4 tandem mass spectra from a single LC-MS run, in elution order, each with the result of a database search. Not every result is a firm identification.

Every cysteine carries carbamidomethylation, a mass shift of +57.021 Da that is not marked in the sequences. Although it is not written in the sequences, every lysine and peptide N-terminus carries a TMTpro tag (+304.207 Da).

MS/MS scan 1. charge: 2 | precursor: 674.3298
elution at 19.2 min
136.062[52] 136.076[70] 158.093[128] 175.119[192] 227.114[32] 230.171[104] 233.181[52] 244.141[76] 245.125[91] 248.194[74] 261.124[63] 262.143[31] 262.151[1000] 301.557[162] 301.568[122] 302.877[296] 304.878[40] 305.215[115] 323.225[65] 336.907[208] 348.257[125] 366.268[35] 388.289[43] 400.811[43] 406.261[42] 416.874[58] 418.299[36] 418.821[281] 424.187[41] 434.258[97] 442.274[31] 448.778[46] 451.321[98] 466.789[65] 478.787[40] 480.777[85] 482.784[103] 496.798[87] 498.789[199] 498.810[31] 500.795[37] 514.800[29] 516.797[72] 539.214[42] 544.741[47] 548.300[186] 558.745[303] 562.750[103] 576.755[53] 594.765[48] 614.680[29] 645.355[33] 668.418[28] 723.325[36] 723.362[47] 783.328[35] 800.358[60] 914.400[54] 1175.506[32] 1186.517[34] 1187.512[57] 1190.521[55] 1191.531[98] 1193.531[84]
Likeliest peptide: ENPYYDSR (fair, 65%)
Neutral mass: 1346.645 Da
Peak assignments:
136.062[52][n/a] 136.076[70][imm Y] 158.093[128][y(1)-NH3+] 175.119[192][y(1)+] 227.114[32][n/a] 230.171[104][n/a] 233.181[52][n/a] 244.141[76][y(2)-H2O+] 245.125[91][y(2)-NH3+] 248.194[74][n/a] 261.124[63][n/a] 262.143[31][n/a] 262.151[1000][y(2)+] 301.557[162][n/a] 301.568[122][n/a] 302.877[296][n/a] 304.878[40][n/a] 305.215[115][whole tag] 323.225[65][n/a] 336.907[208][n/a] 348.257[125][n/a] 366.268[35][n/a] 388.289[43][n/a] 400.811[43][n/a] 406.261[42][a(1)+] 416.874[58][n/a] 418.299[36][n/a] 418.821[281][n/a] 424.187[41][internal PYY] 434.258[97][b(1)+] 442.274[31][n/a] 448.778[46][n/a] 451.321[98][n/a] 466.789[65][n/a] 478.787[40][n/a] 480.777[85][n/a] 482.784[103][n/a] 496.798[87][n/a] 498.789[199][n/a] 498.810[31][n/a] 500.795[37][n/a] 514.800[29][n/a] 516.797[72][n/a] 539.214[42][internal PYYD] 544.741[47][n/a] 548.300[186][b(2)+] 558.745[303][n/a] 562.750[103][n/a] 576.755[53][n/a] 594.765[48][n/a] 614.680[29][n/a] 645.355[33][b(3)+] 668.418[28][n/a] 723.325[36][n/a] 723.362[47][n/a] 783.328[35][y(6)-NH3+] 800.358[60][y(6)+] 914.400[54][y(7)+] 1175.506[32][n/a] 1186.517[34][n/a] 1187.512[57][n/a] 1190.521[55][n/a] 1191.531[98][n/a] 1193.531[84][n/a]

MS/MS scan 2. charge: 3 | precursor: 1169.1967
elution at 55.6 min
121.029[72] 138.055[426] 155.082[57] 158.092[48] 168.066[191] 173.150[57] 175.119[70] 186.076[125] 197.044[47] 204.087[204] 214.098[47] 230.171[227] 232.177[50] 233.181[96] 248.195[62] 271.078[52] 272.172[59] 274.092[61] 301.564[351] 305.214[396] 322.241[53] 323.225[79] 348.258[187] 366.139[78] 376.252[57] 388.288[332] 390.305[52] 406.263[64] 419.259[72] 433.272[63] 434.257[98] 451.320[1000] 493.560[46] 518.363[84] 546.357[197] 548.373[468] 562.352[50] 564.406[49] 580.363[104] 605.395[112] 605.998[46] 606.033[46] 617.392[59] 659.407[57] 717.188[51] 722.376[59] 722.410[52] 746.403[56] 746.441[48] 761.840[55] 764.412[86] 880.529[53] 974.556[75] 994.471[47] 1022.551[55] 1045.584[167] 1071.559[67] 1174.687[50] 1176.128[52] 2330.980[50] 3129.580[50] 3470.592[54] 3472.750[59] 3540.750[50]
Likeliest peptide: ETQTPLAT[Phospho]HQSEEDEEDEEM[Oxidation]VEPK (tentative, 60%); or ETQTPLATHQS[Phospho]EEDEEDEEM[Oxidation]VEPK (speculative, 30%)
Neutral mass: 3504.568 Da
Peak assignments for the leading candidate:
121.029[72][n/a] 138.055[426][n/a] 155.082[57][n/a] 158.092[48][n/a] 168.066[191][n/a] 173.150[57][n/a] 175.119[70][n/a] 186.076[125][n/a] 197.044[47][n/a] 204.087[204][n/a] 214.098[47][n/a] 230.171[227][n/a] 232.177[50][n/a] 233.181[96][n/a] 248.195[62][n/a] 271.078[52][n/a] 272.172[59][n/a] 274.092[61][n/a] 301.564[351][n/a] 305.214[396][whole tag] 322.241[53][n/a] 323.225[79][n/a] 348.258[187][n/a] 366.139[78][n/a] 376.252[57][n/a] 388.288[332][n/a] 390.305[52][n/a] 406.263[64][a(1)+] 419.259[72][n/a] 433.272[63][n/a] 434.257[98][b(1)+] 451.320[1000][y(1)+] 493.560[46][n/a] 518.363[84][n/a] 546.357[197][n/a] 548.373[468][y(2)+] 562.352[50][n/a] 564.406[49][n/a] 580.363[104][n/a] 605.395[112][n/a] 605.998[46][n/a] 606.033[46][n/a] 617.392[59][n/a] 659.407[57][y(3)-H2O+] 717.188[51][n/a] 722.376[59][n/a] 722.410[52][n/a] 746.403[56][b(4)-H2O+] 746.441[48][n/a] 761.840[55][n/a] 764.412[86][b(4)+] 880.529[53][n/a] 974.556[75][b(6)+] 994.471[47][n/a] 1022.551[55][n/a] 1045.584[167][b(7)+] 1071.559[67][n/a] 1174.687[50][n/a] 1176.128[52][n/a] 2330.980[50][n/a] 3129.580[50][n/a] 3470.592[54][n/a] 3472.750[59][n/a] 3540.750[50][n/a]

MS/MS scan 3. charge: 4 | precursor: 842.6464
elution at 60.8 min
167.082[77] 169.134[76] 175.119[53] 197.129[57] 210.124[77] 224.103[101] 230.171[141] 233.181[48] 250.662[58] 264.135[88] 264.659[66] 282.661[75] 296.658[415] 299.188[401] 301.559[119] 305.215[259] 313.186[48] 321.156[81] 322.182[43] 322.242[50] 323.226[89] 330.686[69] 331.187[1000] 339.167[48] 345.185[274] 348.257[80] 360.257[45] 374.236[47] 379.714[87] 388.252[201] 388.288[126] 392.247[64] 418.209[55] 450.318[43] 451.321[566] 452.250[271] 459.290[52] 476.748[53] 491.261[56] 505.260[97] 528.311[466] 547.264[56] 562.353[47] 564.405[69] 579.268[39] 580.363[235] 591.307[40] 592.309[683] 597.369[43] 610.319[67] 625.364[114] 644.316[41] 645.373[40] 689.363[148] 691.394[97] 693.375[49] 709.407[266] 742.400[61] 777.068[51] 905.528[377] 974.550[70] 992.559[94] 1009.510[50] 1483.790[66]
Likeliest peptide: M[Oxidation]AS[Phospho]PPPSGPPSAAHTPFHQS[Phospho]PVEEK (fair, 75%); or M[Oxidation]AS[Phospho]PPPSGPPSAAHT[Phospho]PFHQSPVEEK (speculative, 5%)
Neutral mass: 3366.556 Da
Peak assignments for the leading candidate:
167.082[77][n/a] 169.134[76][n/a] 175.119[53][n/a] 197.129[57][n/a] 210.124[77][n/a] 224.103[101][n/a] 230.171[141][n/a] 233.181[48][n/a] 250.662[58][n/a] 264.135[88][n/a] 264.659[66][n/a] 282.661[75][n/a] 296.658[415][n/a] 299.188[401][n/a] 301.559[119][n/a] 305.215[259][whole tag] 313.186[48][n/a] 321.156[81][n/a] 322.182[43][n/a] 322.242[50][n/a] 323.226[89][n/a] 330.686[69][n/a] 331.187[1000][n/a] 339.167[48][internal PPSG] 345.185[274][n/a] 348.257[80][n/a] 360.257[45][n/a] 374.236[47][n/a] 379.714[87][n/a] 388.252[201][n/a] 388.288[126][n/a] 392.247[64][n/a] 418.209[55][n/a] 450.318[43][n/a] 451.321[566][y(1)+] 452.250[271][b(1)+] 459.290[52][b(2)-CH4SO+] 476.748[53][n/a] 491.261[56][n/a] 505.260[97][n/a] 528.311[466][n/a] 547.264[56][n/a] 562.353[47][y(2)-H2O+] 564.405[69][n/a] 579.268[39][n/a] 580.363[235][y(2)+] 591.307[40][n/a] 592.309[683][b(3)-H3PO4+] 597.369[43][n/a] 610.319[67][n/a] 625.364[114][n/a] 644.316[41][n/a] 645.373[40][n/a] 689.363[148][b(4)-H3PO4+] 691.394[97][y(3)-H2O+] 693.375[49][n/a] 709.407[266][y(3)+] 742.400[61][y(10)-H3PO4++] 777.068[51][n/a] 905.528[377][y(5)+] 974.550[70][y(6)-H3PO4+] 992.559[94][n/a] 1009.510[50][n/a] 1483.790[66][y(10)-H3PO4+]

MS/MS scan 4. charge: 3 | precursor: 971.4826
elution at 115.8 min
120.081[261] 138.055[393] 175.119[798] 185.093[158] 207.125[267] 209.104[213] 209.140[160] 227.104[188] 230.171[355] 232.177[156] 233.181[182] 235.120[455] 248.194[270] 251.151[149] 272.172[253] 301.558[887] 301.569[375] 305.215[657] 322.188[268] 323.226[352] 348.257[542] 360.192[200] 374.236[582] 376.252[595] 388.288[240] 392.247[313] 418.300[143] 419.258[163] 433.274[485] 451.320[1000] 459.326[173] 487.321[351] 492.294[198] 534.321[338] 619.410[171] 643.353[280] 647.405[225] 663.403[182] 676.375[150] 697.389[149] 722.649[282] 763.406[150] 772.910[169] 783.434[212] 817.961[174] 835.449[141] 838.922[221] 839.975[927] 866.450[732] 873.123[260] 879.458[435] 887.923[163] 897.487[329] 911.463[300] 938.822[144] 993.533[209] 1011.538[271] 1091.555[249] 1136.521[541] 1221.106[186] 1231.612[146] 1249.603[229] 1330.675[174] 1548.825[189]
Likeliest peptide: AWNTEDDLPVYLARPGS[Phospho]AAQTPR (fair, 80%); or AWNTEDDLPVYLARPGSAAQT[Phospho]PR (speculative, 10%)
Neutral mass: 2911.426 Da
Peak assignments for the leading candidate:
120.081[261][n/a] 138.055[393][n/a] 175.119[798][y(1)+] 185.093[158][n/a] 207.125[267][n/a] 209.104[213][n/a] 209.140[160][n/a] 227.104[188][n/a] 230.171[355][n/a] 232.177[156][n/a] 233.181[182][n/a] 235.120[455][n/a] 248.194[270][n/a] 251.151[149][n/a] 272.172[253][y(2)+] 301.558[887][n/a] 301.569[375][n/a] 305.215[657][whole tag] 322.188[268][n/a] 323.226[352][n/a] 348.257[542][a(1)+] 360.192[200][internal PVY] 374.236[582][n/a] 376.252[595][b(1)+] 388.288[240][n/a] 392.247[313][n/a] 418.300[143][n/a] 419.258[163][n/a] 433.274[485][n/a] 451.320[1000][n/a] 459.326[173][n/a] 487.321[351][n/a] 492.294[198][n/a] 534.321[338][n/a] 619.410[171][n/a] 643.353[280][y(6)+] 647.405[225][n/a] 663.403[182][n/a] 676.375[150][b(3)+] 697.389[149][n/a] 722.649[282][n/a] 763.406[150][n/a] 772.910[169][n/a] 783.434[212][y(15)-H3PO4++] 817.961[174][n/a] 835.449[141][n/a] 838.922[221][n/a] 839.975[927][y(16)-H3PO4++] 866.450[732][y(9)-H3PO4+] 873.123[260][n/a] 879.458[435][n/a] 887.923[163][n/a] 897.487[329][y(17)-H3PO4++] 911.463[300][n/a] 938.822[144][p-H3PO4+++] 993.533[209][n/a] 1011.538[271][n/a] 1091.555[249][n/a] 1136.521[541][b(7)+] 1221.106[186][n/a] 1231.612[146][n/a] 1249.603[229][b(8)+] 1330.675[174][n/a] 1548.825[189][n/a]

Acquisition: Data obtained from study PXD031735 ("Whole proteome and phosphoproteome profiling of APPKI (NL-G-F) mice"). Source organism: Mus musculus. Sample details: material: brain. The digestion used trypsin. Note that the data were acquired on Q Exactive HF with HCD fragmentation.